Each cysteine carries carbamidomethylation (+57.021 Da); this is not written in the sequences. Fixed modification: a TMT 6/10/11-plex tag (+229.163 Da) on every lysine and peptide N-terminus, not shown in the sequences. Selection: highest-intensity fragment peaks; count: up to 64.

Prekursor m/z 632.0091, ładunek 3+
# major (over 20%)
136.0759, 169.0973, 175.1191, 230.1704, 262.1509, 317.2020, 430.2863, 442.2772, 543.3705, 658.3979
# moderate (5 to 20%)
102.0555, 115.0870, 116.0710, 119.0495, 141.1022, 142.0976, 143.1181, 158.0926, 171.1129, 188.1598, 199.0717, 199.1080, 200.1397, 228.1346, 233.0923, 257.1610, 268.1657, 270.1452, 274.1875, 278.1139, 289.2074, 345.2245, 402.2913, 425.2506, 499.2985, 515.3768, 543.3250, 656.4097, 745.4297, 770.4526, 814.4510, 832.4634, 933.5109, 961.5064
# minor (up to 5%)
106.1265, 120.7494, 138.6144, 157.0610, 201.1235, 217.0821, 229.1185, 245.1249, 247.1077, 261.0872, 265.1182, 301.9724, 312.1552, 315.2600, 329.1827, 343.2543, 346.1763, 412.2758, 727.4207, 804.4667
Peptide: SILDSSEYNLTPAVR - almost certain, 99%
Modifications: only the fixed ones
Elemental formula: C80[13C]4H137N20[15N]O28
Theoretical neutral mass: 1893.0046 Da
Mass error: +0.4 ppm
Backbone bonds with an ion: 14 of 14
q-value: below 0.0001
Stretches of unproven order: none
Fragment matches: {"102.0555": "immonium E", "136.0759": "immonium Y", "141.1022": "internal PA-CO", "143.1181": "internal AV-CO", "158.0926": "y1-NH3", "169.0973": "internal PA", "171.1129": "internal AV", "175.1191": "y1", "199.0717": "internal SE-H2O", "199.1080": "internal TP", "200.1397": "internal NL-CO", "201.1235": "internal LD-CO", "217.0821": "internal SE", "228.1346": "internal NL", "229.1185": "internal LD", "230.1704": "intact tag", "257.1610": "y2-NH3", "268.1657": "internal PAV", "270.1452": "internal TPA", "274.1875": "y2", "278.1139": "internal YN", "289.2074": "a1", "317.2020": "b1", "329.1827": "internal NLT", "345.2245": "y3", "402.2913": "a2", "412.2758": "b2-H2O", "425.2506": "y4-NH3", "430.2863": "b2", "442.2772": "y4", "515.3768": "a3", "543.3250": "y5", "543.3705": "b3", "656.4097": "y6", "658.3979": "b4", "727.4207": "b5-H2O", "745.4297": "b5", "770.4526": "y7", "804.4667": "a6", "814.4510": "b6-H2O", "832.4634": "b6", "933.5109": "y8", "961.5064": "b7"}

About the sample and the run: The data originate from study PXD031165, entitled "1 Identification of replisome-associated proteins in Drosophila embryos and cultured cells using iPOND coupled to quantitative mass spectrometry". Species sampled: Drosophila melanogaster. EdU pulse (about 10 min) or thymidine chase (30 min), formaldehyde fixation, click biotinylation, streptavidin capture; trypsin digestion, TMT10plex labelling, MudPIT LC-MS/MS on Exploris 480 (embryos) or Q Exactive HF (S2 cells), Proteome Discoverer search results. Recorded for this sample: material: whole embryos; time: 3-5 h after egg laying (post-MZT); extract: iPOND streptavidin pull-down of EdU-labelled nascent chromatin; multiplexed conditions: EdU pulse and thymidine chase replicates. Protein digestion was performed with trypsin. Fragmentation was carried out by HCD.